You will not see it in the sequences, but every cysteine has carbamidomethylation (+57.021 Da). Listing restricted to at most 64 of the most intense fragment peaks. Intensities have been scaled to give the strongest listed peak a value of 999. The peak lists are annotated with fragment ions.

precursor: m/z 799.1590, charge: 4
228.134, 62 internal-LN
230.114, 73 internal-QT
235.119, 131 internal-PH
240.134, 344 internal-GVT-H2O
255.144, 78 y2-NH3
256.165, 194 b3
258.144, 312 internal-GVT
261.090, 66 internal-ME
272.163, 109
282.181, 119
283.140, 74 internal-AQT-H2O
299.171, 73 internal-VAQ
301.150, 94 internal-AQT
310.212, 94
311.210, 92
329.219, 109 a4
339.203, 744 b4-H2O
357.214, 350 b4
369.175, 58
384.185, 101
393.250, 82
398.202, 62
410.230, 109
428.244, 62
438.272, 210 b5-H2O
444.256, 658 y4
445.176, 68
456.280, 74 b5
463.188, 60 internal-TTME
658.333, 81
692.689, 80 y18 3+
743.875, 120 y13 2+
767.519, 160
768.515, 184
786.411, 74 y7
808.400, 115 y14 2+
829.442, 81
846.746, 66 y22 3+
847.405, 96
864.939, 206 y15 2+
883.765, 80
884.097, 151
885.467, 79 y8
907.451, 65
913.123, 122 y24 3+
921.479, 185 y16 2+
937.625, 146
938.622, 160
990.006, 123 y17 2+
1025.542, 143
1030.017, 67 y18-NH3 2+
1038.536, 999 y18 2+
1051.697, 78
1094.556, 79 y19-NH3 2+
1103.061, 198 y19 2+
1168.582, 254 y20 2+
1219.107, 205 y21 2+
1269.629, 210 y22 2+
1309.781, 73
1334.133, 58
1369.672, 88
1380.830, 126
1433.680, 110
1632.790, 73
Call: VGVTVAQTTMEPHLLEACVRDVLNDTAPR with an M+1 precursor [0.85] or VGVTVAQ[Deamidated]TTMEPHLLEACVRDVLNDTAPR [0.05]
Cleavages seen: 16 of 28 | Source protein: Glutamine--tRNA ligase (QARS1, P47897) | Measured neutral mass: 3192.607 Da (M+1 peak)

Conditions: Source organism: Homo sapiens. Proteolytic enzyme: trypsin. Fragmentation mode: HCD.